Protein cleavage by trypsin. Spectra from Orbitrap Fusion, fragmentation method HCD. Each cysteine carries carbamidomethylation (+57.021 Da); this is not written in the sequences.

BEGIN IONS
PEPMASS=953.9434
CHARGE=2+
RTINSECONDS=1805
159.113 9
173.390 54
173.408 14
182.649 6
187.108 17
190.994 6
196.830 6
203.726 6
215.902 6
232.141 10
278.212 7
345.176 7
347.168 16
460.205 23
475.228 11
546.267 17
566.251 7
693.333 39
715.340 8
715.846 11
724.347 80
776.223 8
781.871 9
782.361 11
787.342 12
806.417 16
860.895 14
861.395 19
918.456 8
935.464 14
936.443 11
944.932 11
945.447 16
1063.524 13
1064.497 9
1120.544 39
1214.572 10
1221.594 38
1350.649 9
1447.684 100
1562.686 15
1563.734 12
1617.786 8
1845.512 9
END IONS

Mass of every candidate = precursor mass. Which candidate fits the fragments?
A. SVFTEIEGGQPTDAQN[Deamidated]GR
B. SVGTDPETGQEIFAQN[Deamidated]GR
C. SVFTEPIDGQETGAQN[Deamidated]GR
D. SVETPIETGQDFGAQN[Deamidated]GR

Answer B: SVGTDPETGQEIFAQN[Deamidated]GR. Matched b and y fragment ions: 6 for A, 21 for B, 6 for C and 6 for D.

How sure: very strong
Fragment ions:
232.141 y(2)
347.168 y(3)
475.228 y(4)
546.267 y(5)
693.333 y(6)
806.417 y(7)
935.464 y(8)
1063.524 y(9)
1120.544 y(10)
1221.594 y(11)
1350.649 y(12)
1447.684 y(13)
724.347 y(13)²⁺
1562.686 y(14)
781.871 y(14)²⁺
860.895 y(16)²⁺
187.108 b(2)
345.176 b(4)
460.205 b(5)
787.342 b(8)
1214.572 b(12)
715.340 y(13)-H2O²⁺
159.113 a(2)
944.932 precursor-H2O²⁺
945.447 precursor-NH3²⁺
715.846 y(13)-H2O²⁺+i
861.395 y(16)²⁺+i